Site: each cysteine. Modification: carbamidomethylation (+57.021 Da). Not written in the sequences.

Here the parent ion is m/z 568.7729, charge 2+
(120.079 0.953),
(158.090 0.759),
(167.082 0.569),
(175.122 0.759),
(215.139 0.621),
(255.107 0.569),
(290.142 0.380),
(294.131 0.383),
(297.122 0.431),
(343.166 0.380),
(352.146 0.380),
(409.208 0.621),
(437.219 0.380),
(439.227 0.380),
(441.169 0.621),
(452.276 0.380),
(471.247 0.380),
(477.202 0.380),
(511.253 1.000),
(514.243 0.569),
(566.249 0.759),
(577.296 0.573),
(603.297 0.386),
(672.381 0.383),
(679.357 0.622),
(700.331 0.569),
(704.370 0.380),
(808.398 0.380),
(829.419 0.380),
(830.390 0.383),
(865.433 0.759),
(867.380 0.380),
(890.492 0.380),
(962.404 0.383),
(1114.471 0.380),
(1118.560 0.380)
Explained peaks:
- y8(2+), 511.25
- immonium F, 120.08
- y1-NH3, 158.09
- y1, 175.12
- y4, 566.25
- b4-NH3, 441.17
- b2-NH3, 255.11
- b6, 700.33
- b8, 962.40
- y2, 290.14
- y3, 437.22
- y6, 808.40
Likeliest peptide: DRGEIEFDR [high]
Modifications: none
Monoisotopic mass: 1135.5258 Da
Precursor error: +4.8 ppm
Matched intensity: 41%
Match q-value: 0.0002
Neutral mass: 1135.531 Da
Order not fixed by the main ion series: R2-G3, E4-I5

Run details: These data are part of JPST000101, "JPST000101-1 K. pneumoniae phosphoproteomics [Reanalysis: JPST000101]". The sample was taken from Klebsiella pneumoniae. Recorded for this sample: extract: phosphopeptide enrichment. Protease: trypsin. MS instrument: TripleTOF 5600.